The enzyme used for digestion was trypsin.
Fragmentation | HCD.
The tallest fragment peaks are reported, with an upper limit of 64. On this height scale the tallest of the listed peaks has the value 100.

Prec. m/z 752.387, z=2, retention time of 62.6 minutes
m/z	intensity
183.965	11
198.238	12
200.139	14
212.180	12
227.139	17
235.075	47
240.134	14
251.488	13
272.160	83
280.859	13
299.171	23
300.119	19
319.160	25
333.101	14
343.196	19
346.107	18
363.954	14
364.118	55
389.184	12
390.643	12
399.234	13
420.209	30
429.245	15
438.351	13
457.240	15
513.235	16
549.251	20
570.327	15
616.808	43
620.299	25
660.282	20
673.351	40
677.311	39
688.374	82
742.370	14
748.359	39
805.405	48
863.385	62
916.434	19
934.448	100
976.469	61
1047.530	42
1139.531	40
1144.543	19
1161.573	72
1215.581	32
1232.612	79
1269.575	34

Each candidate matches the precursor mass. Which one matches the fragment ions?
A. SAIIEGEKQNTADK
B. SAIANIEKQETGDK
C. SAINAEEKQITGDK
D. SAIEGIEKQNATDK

B: SAIANIEKQETGDK. How many b and y ions match? 4 for A, 15 for B, 8 for C and 4 for D.

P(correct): 0.99
Fragment matches:
mz,ion
272.160,b3
299.171,internal IAN
319.160,y3
343.196,b4
420.209,y4
429.245,a5
457.240,b5
549.251,y5
570.327,b6
616.808,y11^2+
660.282,y6-NH3
673.351,y12^2+
677.311,y6
805.405,y7
916.434,y8-H2O
934.448,y8
1047.530,y9
1144.543,y10-NH3
1161.573,y10
1215.581,y11-NH3
1232.612,y11
Probably mixed in: SM(+15.99)EYIDQTTNER/2 at m/z 751.82, with b2 235.075, b3 364.118, y5 620.299, y6 748.359, y7 863.385, y8 976.469, y9 1139.531